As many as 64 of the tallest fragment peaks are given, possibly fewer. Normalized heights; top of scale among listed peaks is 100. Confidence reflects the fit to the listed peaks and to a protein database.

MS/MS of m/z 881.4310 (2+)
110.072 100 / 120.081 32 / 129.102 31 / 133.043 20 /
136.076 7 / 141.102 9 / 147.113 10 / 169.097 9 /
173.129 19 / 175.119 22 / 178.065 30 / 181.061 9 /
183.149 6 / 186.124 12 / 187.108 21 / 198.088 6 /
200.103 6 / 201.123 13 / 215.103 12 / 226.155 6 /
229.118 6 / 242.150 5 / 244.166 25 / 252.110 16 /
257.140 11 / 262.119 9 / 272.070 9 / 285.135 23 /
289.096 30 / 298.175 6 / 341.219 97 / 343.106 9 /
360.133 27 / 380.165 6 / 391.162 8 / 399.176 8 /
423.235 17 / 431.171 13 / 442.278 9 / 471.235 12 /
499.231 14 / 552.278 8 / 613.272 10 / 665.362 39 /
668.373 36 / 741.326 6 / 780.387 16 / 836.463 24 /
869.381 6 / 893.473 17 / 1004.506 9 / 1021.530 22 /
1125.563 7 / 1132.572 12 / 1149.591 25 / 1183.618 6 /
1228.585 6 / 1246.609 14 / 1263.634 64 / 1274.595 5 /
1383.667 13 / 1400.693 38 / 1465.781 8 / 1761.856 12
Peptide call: DVFHNQQLDLETFR (very strong, 99%)
Elemental formula: C78H116N22O25 | Calculated mass: 1760.8482 Da | Precursor mass error: -0.4 ppm | Explained intensity: 55% | Backbone bonds with an ion: 11 of 13
Assigned peaks: 110.072 (H immonium), 120.081 (F immonium), 175.119 (y1), 187.108 (a2), 201.123 (int. LD-28), 215.103 (b2), 229.118 (int. LD), 242.150 (int. QL), 252.110 (int. HN), 257.140 (int. FH-28), 285.135 (int. FH), 380.165 (int. HNQ), 399.176 (int. FHN), 423.235 (y3), 471.235 (a4), 499.231 (b4), 552.278 (y4), 613.272 (b5), 665.362 (y5), 741.326 (b6), 780.387 (y6), 893.473 (y7), 1004.506 (y8-17), 1021.530 (y8), 1132.572 (y9-17), 1149.591 (y9), 1246.609 (y10-17), 1263.634 (y10), 1383.667 (y11-17), 1400.693 (y11), 1761.856 (parent)

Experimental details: The study covers Spodoptera frugiperda and Trichoplusia ni. Experimental condition: strain: Sf21; material: cells; extract: tryptic peptides, high pH reversed-phase prefractionated; method: MaxQuant Andromeda peak list, HCD FTMS. Proteins were cut into peptides with trypsin. Charge deconvolution was applied to those fragments whose charge was readable.